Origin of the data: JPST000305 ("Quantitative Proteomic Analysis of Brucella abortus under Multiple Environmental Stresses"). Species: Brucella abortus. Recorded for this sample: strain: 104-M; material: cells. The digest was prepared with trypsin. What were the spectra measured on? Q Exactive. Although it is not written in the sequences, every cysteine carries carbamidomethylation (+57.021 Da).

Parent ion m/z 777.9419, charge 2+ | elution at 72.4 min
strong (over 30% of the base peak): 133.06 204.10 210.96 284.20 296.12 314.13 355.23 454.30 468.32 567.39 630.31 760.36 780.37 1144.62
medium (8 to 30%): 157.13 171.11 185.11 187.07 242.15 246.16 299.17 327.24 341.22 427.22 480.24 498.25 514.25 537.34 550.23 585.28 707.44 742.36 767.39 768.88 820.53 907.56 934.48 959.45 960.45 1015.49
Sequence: VALAVLGTLSPSELAN - 0.99
Monoisotopic mass: 1553.8665 Da; Precursor mass error: +1.8 ppm; Explained intensity: 53%; Backbone bonds with an ion: 8 of 15; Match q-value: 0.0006; Protein match: Holliday junction branch migration complex subunit RuvA (ruvA, Q57BH7); Protein positions: 85-100; Organism: Brucella abortus; Measured neutral mass: 1553.869 Da; Stretches of unproven order: V1-A2, G7-S10, P11-L14
Annotation: 355.23 b4, 284.20 b3, 454.30 b5, 133.06 y1, 314.13 int PSE, 630.31 y6, 204.10 y2, 296.12 int PSE-H2O, 567.39 b6, 171.11 b2, 327.24 a4, 341.22 int AVLG, 820.53 b9-H2O, 187.07 y2-NH3, 907.56 b10-H2O, 707.44 b8-H2O, 299.17 y3-H2O, 427.22 int PSEL